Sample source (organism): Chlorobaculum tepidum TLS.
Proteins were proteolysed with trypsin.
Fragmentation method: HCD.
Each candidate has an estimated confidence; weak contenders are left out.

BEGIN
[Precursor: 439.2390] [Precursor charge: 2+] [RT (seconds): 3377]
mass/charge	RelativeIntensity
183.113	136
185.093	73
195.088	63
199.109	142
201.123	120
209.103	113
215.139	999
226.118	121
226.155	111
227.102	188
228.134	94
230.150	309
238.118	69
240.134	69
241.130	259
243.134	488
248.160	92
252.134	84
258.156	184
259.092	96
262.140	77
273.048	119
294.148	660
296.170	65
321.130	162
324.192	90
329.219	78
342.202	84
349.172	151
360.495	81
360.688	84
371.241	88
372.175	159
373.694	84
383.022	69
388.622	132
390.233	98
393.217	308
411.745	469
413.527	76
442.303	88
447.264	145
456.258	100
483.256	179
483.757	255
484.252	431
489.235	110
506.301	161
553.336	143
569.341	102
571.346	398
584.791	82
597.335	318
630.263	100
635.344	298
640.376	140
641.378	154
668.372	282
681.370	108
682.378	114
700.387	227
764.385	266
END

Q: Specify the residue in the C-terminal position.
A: Residue: lysine (K).

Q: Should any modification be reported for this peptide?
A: Yes, it is modified: oxidation on M6.

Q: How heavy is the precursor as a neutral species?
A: The m/z less the proton mass (1.00728), all multiplied by 2, is 876.463 Da.

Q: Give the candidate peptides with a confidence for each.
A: LEEIVM(ox)K, probability 0.99

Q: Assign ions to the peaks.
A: 294.148 [y2 +M(ox)K]; 393.217 [y3 +V]; 506.301 [y4 +I]; 635.344 [y5 +E]; 764.385 [y6 +E]; 243.134 [b2 +LE]; 372.175 [b3 +E]; 230.150 [y2-CH4SO]; 329.219 [y3-CH4SO]; 442.303 [y4-CH4SO]; 571.346 [y5-CH4SO]; 700.387 [y6-CH4SO]; 373.694 [y6-H2O++]; 215.139 [a2]; 324.192 [internal-EIV-H2O]; 342.202 [internal-EIV]; 489.235 [internal-EIVM(ox)]

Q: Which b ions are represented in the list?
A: b2 and b3.

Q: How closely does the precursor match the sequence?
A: Calculation gives m/z 439.2386, hence an error of +0.9 ppm.

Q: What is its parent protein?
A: Nicotinate-nucleotide--dimethylbenzimidazole phosphoribosyltransferase (cobT, Q8KDU8), residues 40 to 46.